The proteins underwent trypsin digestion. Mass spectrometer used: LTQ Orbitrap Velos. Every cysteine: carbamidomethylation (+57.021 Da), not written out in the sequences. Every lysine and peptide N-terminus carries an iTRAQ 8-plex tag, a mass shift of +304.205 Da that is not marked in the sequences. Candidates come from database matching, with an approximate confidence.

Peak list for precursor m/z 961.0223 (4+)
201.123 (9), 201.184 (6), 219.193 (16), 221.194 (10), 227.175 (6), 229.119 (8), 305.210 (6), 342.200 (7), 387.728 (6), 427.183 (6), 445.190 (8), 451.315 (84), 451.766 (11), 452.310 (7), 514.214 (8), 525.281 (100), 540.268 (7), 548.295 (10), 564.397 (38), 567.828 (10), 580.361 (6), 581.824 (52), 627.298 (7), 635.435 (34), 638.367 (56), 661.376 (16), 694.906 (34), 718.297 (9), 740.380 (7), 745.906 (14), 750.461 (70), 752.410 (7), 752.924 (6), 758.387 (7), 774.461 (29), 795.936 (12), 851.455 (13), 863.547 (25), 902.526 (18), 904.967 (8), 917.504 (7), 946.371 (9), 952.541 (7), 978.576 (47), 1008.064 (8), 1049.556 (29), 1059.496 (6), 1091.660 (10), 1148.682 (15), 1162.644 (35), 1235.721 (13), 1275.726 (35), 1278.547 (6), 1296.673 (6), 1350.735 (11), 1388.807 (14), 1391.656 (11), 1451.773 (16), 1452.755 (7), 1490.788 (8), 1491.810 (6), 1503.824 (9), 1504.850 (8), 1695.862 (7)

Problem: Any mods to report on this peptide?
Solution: Yes. To report: oxidation on M6.

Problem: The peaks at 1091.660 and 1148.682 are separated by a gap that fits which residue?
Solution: The residue mass of glycine (G) is 57.021, which matches the gap of 57.022.

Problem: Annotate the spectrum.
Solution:
451.315 y1
564.397 y2
635.435 y3
750.461 y4
863.547 y5
978.576 y6
1091.660 y7
1148.682 y8
1235.721 y9
1350.735 y10
1451.773 y11
1695.862 y13
904.967 y14²⁺
548.295 b2
661.376 b3
774.461 b4
902.526 b5
1049.556 b6
1162.644 b7
1275.726 b8
1388.807 b9
1503.824 b10
201.123 internal LS
227.175 internal IL
229.119 internal LD
342.200 internal LLD
445.190 internal LDSE
305.210 whole tag

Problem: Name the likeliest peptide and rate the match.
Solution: NEILQM[Oxidation]ILLDSELSILDETDSGLDIDALK [high, 99%]

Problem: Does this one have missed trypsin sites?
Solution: None present.

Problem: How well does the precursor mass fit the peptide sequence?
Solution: theoretical_mz=961.0179; error=+4.5 ppm.